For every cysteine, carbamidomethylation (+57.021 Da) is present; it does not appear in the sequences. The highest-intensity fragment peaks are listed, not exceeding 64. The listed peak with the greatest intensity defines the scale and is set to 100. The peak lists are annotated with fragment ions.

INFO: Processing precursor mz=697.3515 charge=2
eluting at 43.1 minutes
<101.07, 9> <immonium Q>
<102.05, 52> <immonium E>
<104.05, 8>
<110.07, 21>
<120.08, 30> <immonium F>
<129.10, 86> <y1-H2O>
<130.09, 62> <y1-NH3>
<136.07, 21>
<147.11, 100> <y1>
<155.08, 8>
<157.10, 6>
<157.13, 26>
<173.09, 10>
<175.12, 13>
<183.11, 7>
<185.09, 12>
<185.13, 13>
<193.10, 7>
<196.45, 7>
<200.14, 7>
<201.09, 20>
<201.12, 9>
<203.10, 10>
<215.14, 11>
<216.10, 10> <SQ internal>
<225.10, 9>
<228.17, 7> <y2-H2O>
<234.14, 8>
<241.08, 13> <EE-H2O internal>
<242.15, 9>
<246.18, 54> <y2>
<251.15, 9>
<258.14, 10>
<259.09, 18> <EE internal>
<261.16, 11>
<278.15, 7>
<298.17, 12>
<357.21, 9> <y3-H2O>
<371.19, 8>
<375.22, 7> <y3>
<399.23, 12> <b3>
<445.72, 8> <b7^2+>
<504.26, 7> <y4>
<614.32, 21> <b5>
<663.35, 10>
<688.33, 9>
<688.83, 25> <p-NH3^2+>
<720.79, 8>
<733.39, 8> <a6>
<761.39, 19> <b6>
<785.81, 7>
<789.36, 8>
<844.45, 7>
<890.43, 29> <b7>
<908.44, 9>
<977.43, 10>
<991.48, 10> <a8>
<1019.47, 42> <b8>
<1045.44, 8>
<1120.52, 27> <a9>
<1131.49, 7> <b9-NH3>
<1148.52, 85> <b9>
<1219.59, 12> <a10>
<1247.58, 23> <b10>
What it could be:
#1 RLESQFEEEVK (very high)
Mods: none; Elemental formula: C60H96N16O22; Theoretical neutral mass: 1392.6885 Da; Precursor error: -0.0 ppm; Share of listed intensity explained: 68%; Cleavages seen: 7 of 10; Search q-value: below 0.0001; Organism: Sparus aurata; Order not fixed by the main ion series: R1-E3, S4-Q5

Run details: The specimen is from Sparus aurata. Recorded for this sample: material: skin mucus; treatment: hypoxia. Protease used: trypsin. MS/MS acquired on Q Exactive.